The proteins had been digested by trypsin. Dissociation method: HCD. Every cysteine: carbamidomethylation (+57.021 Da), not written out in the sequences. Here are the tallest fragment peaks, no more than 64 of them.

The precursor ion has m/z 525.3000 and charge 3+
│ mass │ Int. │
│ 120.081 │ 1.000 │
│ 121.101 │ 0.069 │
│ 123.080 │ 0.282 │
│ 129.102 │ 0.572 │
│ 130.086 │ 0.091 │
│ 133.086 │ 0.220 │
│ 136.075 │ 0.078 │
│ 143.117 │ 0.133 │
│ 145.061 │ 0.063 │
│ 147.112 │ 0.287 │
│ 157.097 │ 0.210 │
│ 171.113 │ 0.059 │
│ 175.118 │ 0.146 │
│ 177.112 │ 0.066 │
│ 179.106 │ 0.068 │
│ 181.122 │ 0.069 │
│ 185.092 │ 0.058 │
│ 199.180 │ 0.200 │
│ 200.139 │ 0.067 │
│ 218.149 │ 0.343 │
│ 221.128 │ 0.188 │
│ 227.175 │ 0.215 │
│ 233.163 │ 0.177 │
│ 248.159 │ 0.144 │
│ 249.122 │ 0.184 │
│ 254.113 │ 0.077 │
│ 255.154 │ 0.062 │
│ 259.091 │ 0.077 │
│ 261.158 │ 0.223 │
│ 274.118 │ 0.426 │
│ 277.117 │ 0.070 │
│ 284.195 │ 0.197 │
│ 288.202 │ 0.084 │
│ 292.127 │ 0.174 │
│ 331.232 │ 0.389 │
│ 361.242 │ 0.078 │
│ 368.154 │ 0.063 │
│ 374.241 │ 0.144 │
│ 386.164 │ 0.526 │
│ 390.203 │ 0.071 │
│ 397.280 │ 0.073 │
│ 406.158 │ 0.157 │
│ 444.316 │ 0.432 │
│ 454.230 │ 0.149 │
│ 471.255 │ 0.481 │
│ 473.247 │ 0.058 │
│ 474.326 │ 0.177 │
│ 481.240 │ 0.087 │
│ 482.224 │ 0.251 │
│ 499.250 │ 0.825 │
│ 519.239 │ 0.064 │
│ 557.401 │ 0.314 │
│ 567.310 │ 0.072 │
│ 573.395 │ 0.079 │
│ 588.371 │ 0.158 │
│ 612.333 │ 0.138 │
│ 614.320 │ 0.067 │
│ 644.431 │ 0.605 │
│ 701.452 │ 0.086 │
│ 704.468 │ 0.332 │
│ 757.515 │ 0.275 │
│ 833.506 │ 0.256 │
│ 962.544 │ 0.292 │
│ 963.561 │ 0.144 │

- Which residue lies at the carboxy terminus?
  Lysine [K].

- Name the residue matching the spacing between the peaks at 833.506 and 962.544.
  gap=129.038; residue=glutamate (E); residue mass=129.043

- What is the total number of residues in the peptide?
  Number of residues: 14.

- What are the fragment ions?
    120.081 imm. F
  499.250 b(5)+
  129.102 y(1)-H2O+
  386.164 b(4)+
  471.255 a(5)+
  444.316 y(4)+
  331.232 y(3)+
  218.149 y(2)+
  704.468 y(6)+
  557.401 y(5)+
  962.544 y(8)+
  147.112 y(1)+
  833.506 y(7)+
  482.224 b(5)-NH3+
  261.158 int(FI)
  227.175 int(LL)
  157.097 a(2)+
  199.180 int(LL-CO)
  249.122 int(Q(+0.98)F-CO)
  233.163 int(FI-CO)
  406.158 int(EQ(+0.98)F)
  374.241 int(FIL)
  612.333 b(6)+
  130.086 y(1)-NH3+
  481.240 b(5)-H2O+
  259.091 int(EQ(+0.98))
  254.113 b(3)-H2O+
  390.203 int(Q(+0.98)FI)
  277.117 int(Q(+0.98)F)
  200.139 y(2)-H2O+
  519.239 int(LEQ(+0.98)F)
  368.154 b(4)-H2O+
  185.092 b(2)+

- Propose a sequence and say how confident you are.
  PSSNLLEQ(+0.98)FILLAK
ID confidence: 98%

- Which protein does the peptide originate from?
  COP9 signalosome complex subunit 7b (COPS7B, Q9H9Q2), residues 7 to 20.